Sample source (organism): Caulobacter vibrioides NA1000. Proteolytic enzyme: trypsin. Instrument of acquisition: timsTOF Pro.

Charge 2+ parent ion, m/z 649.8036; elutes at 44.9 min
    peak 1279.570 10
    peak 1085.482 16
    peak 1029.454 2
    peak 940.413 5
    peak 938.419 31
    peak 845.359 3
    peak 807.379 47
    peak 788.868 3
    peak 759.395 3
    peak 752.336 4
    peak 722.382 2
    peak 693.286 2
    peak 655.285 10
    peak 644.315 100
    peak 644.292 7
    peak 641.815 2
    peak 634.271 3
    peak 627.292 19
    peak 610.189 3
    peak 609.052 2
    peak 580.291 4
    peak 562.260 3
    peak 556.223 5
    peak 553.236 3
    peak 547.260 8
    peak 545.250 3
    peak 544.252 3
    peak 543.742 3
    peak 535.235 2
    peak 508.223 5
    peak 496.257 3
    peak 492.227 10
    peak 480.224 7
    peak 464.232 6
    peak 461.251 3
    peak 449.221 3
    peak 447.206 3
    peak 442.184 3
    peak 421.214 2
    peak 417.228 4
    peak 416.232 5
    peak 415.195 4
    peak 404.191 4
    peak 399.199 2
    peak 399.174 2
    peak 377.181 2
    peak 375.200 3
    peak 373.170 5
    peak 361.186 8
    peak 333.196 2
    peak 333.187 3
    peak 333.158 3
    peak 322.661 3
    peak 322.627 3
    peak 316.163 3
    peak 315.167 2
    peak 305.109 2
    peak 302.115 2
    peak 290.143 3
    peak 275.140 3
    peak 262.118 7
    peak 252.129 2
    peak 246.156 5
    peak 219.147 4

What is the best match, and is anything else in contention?
#1 GGVFMYPWDAR [99%]

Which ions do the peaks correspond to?
246.156 (y2); 547.260 (y4); 644.315 (y5); 322.661 (y5^2); 807.379 (y6); 404.191 (y6^2); 1085.482 (y8); 361.186 (b4); 492.227 (b5); 655.285 (b6); 752.336 (b7); 938.419 (b8); 627.292 (y5-17); 464.232 (a5); 302.115 (internal-WD)

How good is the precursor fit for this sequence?
By calculation the m/z is 649.8030, which means an error of +1.0 ppm.

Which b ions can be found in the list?
b4, b5, b6, b7 and b8.